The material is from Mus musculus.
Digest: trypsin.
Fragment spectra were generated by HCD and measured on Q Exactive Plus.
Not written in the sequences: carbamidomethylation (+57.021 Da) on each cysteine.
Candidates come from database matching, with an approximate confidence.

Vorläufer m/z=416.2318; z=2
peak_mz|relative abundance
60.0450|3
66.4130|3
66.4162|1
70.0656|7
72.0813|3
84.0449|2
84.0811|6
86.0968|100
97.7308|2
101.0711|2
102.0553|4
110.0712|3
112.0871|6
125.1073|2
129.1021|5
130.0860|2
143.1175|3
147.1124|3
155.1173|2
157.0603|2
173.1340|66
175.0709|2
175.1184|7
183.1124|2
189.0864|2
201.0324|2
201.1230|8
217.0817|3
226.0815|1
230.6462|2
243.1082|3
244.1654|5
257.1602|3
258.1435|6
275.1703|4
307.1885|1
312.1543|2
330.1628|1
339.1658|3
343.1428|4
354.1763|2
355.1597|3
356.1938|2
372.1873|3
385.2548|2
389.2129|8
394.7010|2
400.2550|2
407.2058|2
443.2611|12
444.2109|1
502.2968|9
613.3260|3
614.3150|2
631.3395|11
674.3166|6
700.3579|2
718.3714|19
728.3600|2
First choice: LSELNQK
How sure: 99%
PTMs: none
Elemental formula: C35H62N10O13
Share of listed intensity explained: 58%
Cleavages seen: 6 of 6
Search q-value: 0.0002
Observed mass: 830.449 Da
Residues whose order the peaks leave open: none
Peak assignments: 86.0968 Imm-L/I, 718.3714 y6, 631.3395 y5, 502.2968 y4, 389.2129 y3, 201.1230 b2, 258.1435 y2-NH3, 84.0811 Imm-K-NH3, 129.1021 y1-H2O, 275.1703 y2, 102.0553 Imm-E, 257.1602 y2-H2O, 60.0450 Imm-S, 613.3260 y5-H2O, 147.1124 y1, 217.0817 int(SE), 243.1082 int(NQ), 372.1873 y3-NH3, 183.1124 b2-H2O, 312.1543 b3-H2O, 614.3150 y5-NH3, 356.1938 int(LNQ), 189.0864 int(SE-CO), 130.0860 y1-NH3, 101.0711 Imm-Q, 84.0449 Imm-E-H2O, 700.3579 y6-H2O, 330.1628 b3, 444.2109 int(SELN)